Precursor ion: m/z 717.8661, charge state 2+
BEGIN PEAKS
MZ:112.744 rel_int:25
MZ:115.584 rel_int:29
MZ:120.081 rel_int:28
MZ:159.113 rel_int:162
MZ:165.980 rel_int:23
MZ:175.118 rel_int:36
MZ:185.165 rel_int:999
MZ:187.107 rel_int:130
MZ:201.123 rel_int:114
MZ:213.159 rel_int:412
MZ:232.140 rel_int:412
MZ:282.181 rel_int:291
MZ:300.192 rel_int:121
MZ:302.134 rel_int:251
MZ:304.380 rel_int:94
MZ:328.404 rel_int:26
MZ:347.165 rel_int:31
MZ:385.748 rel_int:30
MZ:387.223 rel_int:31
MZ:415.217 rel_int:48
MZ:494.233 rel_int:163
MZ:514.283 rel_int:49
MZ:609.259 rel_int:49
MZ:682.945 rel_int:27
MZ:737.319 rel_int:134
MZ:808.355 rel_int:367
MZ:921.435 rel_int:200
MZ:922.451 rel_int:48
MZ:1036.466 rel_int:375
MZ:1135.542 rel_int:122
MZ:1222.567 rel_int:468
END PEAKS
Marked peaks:
* 175.118 = y1
* 232.140 = y2
* 347.165 = y3
* 494.233 = y4
* 609.259 = y5
* 737.319 = y6
* 808.355 = y7
* 921.435 = y8
* 1036.466 = y9
* 1135.542 = y10
* 1222.567 = y11
* 213.159 = b2
* 300.192 = b3
* 514.283 = b5
* 282.181 = b3-18
* 185.165 = a2
* 159.113 = internal SV-28
* 187.107 = internal SV
* 201.123 = internal IS
* 302.134 = internal SVD
* 415.217 = internal ISVD
* 120.081 = F immonium
Candidate: VISVDIAQDFDGR (prob. 99%)
Modified residues: none
Theoretical neutral mass: 1433.7151 Da
Precursor error: +1.8 ppm
Share of listed intensity explained: 94%
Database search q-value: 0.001
Observed mass: 1433.718 Da

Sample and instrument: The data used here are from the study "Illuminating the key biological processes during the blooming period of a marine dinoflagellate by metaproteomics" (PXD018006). The biological source of the sample is Prorocentrum donghaiense. The sample: material: cells (field phytoplankton); setting: coastal sea, dinoflagellate bloom area; extract: tryptic peptides, high-pH reversed-phase fraction. Protein digestion was performed with trypsin. The instrument in this experiment was Q Exactive HF; ions were fragmented by HCD.